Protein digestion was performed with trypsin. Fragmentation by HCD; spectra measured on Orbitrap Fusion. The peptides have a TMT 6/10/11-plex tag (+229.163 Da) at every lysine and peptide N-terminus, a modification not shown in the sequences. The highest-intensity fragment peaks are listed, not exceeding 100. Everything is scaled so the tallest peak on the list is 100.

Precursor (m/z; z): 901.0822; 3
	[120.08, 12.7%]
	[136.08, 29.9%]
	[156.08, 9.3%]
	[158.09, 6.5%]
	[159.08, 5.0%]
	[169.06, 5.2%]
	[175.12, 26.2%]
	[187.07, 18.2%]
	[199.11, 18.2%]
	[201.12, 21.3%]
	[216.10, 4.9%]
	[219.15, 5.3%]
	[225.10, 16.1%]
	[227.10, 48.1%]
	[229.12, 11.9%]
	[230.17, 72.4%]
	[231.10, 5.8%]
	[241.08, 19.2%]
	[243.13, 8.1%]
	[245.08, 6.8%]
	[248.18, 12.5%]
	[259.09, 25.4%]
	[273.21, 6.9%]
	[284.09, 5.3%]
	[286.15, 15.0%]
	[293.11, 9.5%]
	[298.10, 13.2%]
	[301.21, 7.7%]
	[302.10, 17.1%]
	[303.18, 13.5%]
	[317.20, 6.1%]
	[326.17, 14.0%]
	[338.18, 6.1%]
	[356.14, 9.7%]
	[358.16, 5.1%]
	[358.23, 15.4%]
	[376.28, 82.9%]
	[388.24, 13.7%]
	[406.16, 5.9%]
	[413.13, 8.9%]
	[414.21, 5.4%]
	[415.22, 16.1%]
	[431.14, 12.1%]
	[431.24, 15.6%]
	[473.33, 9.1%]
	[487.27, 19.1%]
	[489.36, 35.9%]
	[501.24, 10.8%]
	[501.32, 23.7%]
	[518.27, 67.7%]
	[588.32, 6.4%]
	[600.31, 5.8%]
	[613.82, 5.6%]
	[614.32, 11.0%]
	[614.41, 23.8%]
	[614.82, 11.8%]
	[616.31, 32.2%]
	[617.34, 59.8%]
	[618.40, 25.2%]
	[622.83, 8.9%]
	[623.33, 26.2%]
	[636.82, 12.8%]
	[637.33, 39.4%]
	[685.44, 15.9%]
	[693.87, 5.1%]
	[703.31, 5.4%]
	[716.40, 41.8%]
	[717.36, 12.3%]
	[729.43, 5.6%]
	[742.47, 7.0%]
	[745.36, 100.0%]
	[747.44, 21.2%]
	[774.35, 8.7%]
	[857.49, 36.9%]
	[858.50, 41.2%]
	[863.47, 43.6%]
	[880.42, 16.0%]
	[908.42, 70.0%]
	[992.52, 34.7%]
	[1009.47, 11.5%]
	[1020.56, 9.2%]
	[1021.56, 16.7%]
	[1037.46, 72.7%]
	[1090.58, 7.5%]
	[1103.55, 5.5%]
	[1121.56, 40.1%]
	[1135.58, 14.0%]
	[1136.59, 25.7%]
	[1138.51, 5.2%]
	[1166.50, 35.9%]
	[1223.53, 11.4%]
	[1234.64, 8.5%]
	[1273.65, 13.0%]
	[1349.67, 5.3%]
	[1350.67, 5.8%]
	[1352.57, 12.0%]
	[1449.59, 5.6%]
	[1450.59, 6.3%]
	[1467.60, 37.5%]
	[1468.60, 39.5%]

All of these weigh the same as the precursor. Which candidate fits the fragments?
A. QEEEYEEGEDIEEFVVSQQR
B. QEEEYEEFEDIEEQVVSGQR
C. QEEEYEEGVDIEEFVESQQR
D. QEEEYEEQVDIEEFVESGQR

Answer: A (QEEEYEEGEDIEEFVVSQQR). b and y ions matched in the spectrum: 21 for A, 9 for B, 12 for C and 9 for D.

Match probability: 99%
Peak assignments:
  120.08 immonium F
  136.08 immonium Y
  158.09 y1-NH3
  159.08 int EG-CO
  169.06 int EG-H2O
  175.12 y1
  187.07 int EG
  201.12 int DI-CO
  216.10 int SQ
  229.12 int DI
  230.17 whole tag
  231.10 int EE-CO
  241.08 int EE-H2O
  243.13 int IE
  245.08 int ED
  259.09 int EE
  284.09 int GED-H2O
  286.15 y2-NH3
  293.11 int EY
  302.10 int GED
  303.18 y2
  358.16 int EDI
  358.23 b1
  406.16 int EEF
  414.21 y3-NH3
  431.14 int EGED
  431.24 y3
  487.27 b2
  501.24 y4-NH3
  518.27 y4
  588.32 a3
  600.31 y5-NH3
  616.31 b3
  617.34 y5
  716.40 y6
  717.36 a4
  745.36 b4
  863.47 y7
  880.42 a5
  908.42 b5
  992.52 y8
  1009.47 a6
  1037.46 b6
  1103.55 y9-H2O
  1121.56 y9
  1138.51 a7
  1166.50 b7
  1223.53 b8
  1234.64 y10
  1349.67 y11
  1350.67 y11 isotope
  1352.57 b9
  1449.59 b10-H2O
  1450.59 b10-H2O isotope
  1467.60 b10
  1468.60 b10 isotope